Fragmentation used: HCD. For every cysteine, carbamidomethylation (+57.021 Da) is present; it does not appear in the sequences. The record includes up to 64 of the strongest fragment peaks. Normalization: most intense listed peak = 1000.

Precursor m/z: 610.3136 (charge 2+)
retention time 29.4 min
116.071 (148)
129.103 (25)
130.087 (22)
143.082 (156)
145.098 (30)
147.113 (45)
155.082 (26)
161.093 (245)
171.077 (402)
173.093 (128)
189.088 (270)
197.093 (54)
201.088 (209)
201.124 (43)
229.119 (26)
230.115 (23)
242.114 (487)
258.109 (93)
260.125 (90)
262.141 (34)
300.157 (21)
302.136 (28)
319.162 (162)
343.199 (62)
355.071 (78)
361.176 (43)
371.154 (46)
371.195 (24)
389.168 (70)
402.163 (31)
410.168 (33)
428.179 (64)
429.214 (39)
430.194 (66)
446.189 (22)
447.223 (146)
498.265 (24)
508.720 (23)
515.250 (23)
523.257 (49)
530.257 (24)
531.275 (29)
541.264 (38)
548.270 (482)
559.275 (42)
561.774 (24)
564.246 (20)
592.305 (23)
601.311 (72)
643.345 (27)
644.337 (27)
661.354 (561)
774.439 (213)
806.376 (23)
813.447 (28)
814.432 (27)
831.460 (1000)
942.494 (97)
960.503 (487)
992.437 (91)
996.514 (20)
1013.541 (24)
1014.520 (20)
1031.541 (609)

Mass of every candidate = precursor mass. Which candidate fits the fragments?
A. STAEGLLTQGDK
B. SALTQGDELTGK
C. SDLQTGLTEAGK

A, sequence STAEGLLTQGDK. Looking at matched b and y ions, we get 15 for A, 2 for B and 1 for C.

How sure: 99%
Matched peaks: 831.460 is y8; 1031.541 is y10; 661.354 is y6; 242.114 is b3-H2O; 960.503 is y9; 548.270 is y5; 171.077 is b2-H2O; 189.088 is b2; 161.093 is a2; 774.439 is y7; 201.088 is internal AE; 319.162 is y3; 447.223 is y4; 173.093 is internal TA; 942.494 is y9-H2O; 258.109 is internal AEG; 260.125 is b3; 601.311 is p-H2O++; 389.168 is b4; 430.194 is y4-NH3; 428.179 is b5-H2O; 343.199 is internal LTQ; 371.154 is b4-H2O; 147.113 is y1; 361.176 is a4; 559.275 is b6; 429.214 is y4-H2O; 541.264 is b6-H2O; 262.141 is y2; 402.163 is internal TQGD; 145.098 is internal TA-CO; 302.136 is y3-NH3; 813.447 is y8-H2O; 814.432 is y8-NH3; 643.345 is y6-H2O; 155.082 is internal TA-H2O; 129.103 is y1-H2O; 371.195 is internal AEGL; 530.257 is y5-H2O; 230.115 is internal TQ; 130.087 is y1-NH3; 446.189 is b5; 300.157 is internal EGL; 1014.520 is y10-NH3